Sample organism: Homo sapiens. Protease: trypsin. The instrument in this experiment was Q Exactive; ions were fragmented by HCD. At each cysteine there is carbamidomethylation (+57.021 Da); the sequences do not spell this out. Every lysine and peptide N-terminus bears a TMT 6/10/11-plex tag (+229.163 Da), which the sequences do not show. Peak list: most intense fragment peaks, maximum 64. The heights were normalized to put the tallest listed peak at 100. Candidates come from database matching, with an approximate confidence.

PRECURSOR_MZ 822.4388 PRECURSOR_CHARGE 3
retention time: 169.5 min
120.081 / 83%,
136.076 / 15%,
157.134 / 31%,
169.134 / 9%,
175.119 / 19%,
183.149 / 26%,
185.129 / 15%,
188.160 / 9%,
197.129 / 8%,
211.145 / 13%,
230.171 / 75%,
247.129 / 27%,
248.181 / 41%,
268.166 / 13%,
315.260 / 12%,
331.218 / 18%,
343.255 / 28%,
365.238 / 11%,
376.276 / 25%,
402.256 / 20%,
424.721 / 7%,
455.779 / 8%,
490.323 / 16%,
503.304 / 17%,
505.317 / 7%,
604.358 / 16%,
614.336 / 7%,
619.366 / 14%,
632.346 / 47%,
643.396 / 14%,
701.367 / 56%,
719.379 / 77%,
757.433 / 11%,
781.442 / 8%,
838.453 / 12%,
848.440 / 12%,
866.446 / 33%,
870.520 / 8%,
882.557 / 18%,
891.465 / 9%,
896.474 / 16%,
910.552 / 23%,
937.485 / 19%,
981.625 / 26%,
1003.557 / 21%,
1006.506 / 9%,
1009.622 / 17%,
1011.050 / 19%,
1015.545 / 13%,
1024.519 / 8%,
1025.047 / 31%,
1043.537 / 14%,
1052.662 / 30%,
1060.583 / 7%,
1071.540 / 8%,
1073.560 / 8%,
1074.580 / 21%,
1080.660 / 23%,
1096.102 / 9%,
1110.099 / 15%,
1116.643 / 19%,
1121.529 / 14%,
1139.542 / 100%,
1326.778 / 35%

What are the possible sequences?
TATESFASDPILYRPVAVALD (near certain, 99%)

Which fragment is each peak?
247.129 → y2
1003.557 → y9
1116.643 → y10
1326.778 → y12
331.218 → b1
402.256 → b2
503.304 → b3
632.346 → b4
719.379 → b5
866.446 → b6
937.485 → b7
1024.519 → b8
1139.542 → b9
891.465 → b14^2
1025.047 → b17^2
1074.580 → b18^2
1110.099 → b19^2
614.336 → b4-18
701.367 → b5-18
848.440 → b6-18
1006.506 → b8-18
1121.529 → b9-18
838.453 → a6
157.134 → int. AL-28
169.134 → int. PV-28
183.149 → int. PI-28
185.129 → int. AL
197.129 → int. PV
211.145 → int. PI
268.166 → int. PVA
643.396 → int. PILYR
120.081 → imm F
136.076 → imm Y
230.171 → cleaved tag

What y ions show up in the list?
y2, y9, y10 and y12.

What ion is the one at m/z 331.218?
m/z 331.218 is assigned as b1, that is, the first residue (T), charge 1+.